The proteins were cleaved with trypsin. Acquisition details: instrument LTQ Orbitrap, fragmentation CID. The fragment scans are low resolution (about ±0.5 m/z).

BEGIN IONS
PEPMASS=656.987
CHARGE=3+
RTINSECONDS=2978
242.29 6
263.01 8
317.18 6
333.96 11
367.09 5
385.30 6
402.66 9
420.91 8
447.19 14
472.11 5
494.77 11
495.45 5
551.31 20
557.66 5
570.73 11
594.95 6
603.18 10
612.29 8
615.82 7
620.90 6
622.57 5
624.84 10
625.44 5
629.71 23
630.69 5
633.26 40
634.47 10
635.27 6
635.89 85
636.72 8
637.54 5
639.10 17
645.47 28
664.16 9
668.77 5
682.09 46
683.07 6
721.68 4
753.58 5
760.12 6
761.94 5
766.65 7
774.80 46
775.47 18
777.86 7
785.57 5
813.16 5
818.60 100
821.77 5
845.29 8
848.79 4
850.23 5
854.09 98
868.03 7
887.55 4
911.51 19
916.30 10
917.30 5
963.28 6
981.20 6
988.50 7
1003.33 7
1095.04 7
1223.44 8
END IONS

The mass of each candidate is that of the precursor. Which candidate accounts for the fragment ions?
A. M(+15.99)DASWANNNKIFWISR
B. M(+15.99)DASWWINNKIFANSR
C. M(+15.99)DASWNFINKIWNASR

Answer: C (M(+15.99)DASWNFINKIWNASR).

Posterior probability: 0.99
Peak annotations: 447.19 y4, 633.26 y5, 988.50 y8, 494.77 y8(2+), 551.31 y9(2+), 624.84 y10(2+), 682.09 y11(2+), 774.80 y12(2+), 818.60 y13(2+), 854.09 y14(2+), 911.51 y15(2+), 263.01 b2, 333.96 b3, 1223.44 b10, 612.29 b10(2+), 668.77 b11(2+), 761.94 b12(2+), 615.82 y10-H2O(2+), 850.23 b7-H2O, 603.18 b10-H2O(2+)